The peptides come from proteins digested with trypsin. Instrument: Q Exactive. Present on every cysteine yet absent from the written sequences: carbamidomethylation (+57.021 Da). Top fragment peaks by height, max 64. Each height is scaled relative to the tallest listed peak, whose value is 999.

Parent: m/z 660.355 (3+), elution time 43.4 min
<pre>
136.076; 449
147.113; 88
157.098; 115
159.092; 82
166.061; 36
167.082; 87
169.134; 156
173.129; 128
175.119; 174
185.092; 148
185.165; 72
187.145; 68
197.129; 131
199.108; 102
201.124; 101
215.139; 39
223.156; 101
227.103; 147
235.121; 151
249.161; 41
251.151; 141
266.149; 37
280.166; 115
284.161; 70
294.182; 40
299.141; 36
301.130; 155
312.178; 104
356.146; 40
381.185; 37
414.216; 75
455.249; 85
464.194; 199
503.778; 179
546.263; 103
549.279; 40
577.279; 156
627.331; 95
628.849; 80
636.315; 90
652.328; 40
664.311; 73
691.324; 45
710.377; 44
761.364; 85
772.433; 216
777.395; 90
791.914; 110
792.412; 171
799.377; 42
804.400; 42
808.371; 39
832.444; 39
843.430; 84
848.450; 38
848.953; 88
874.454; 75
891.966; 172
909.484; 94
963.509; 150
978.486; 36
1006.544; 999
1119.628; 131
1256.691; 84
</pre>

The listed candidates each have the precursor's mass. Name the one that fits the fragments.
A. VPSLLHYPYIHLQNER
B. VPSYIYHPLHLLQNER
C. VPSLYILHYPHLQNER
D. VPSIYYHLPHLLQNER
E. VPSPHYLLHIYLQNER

D, VPSIYYHLPHLLQNER. Ion types: b and y; matched: 9 for A, 13 for B, 8 for C, 16 for D and 6 for E.

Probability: 99%
Assigned peaks:
y8: 1006.54
Imm-Y: 136.08
y6: 772.43
int. YYH: 464.19
y8^2+: 503.78
y1: 175.12
y14^2+: 891.97
y12^2+ M+1: 792.41
int. IYYH: 577.28
a2: 169.13
int. YH: 301.13
int. PH: 235.12
int. PS: 185.09
int. HL: 251.15
y9: 1119.63
b2: 197.13
int. SI-28: 173.13
int. PS-28: 157.10
y12^2+: 791.91
y4: 546.26
int. HL-28: 223.16
int. SI: 201.12
y15^3+: 627.33
y7: 909.48
int. PS-18: 167.08
y7^2+: 455.25
int. PSIYYH: 761.36
y10: 1256.69
y10^2+: 628.85
int. YHL: 414.22
b3: 284.16
y11^2+: 710.38
y13^2+: 848.45
b3-18: 266.15